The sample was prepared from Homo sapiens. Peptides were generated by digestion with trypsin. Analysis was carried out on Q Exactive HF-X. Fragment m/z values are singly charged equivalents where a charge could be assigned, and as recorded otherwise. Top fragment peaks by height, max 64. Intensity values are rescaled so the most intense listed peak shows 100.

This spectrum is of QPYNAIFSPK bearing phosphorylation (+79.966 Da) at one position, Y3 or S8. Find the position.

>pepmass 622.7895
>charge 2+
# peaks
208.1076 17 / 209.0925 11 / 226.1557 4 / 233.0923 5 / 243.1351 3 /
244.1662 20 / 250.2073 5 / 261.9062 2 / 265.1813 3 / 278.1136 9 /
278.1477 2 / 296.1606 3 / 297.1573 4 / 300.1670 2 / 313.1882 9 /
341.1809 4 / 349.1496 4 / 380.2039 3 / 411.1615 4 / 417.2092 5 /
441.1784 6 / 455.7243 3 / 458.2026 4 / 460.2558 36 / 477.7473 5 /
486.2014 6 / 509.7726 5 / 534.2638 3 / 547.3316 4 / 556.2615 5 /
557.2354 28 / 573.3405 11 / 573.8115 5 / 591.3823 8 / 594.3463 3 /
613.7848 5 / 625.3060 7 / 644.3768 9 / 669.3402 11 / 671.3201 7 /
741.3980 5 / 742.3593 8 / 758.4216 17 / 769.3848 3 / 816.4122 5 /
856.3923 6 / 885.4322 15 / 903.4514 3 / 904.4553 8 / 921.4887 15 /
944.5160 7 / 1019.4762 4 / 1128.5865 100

y5 at 671.3201, y6 at 742.3593 and y7 at 856.3923 can be explained by S8 but not by Y3. It sits on S8: QPYNAIFS(ph)PK.

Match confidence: 0.99
Annotated peaks:
b2-H2O 208.11
b2-NH3 209.09
y2-H2O 226.16
y2 244.17
internal YN 278.11
y3-H3PO4 313.19
internal YNA 349.15
y3 411.16
y4-H3PO4 460.26
b4-NH3 486.20
y9-H3PO4++ 509.77
b5-H2O 556.26
b5-NH3 557.24
y5-H3PO4 573.34
precursor-H3PO4++ 573.81
precursor-H2O++ 613.78
y6-H3PO4 644.38
b6-H2O 669.34
y5 671.32
y6 742.36
y7-H3PO4 758.42
b7-H2O 816.41
y7 856.39
b8-H3PO4 903.45
y8-H3PO4 921.49
y8 1019.48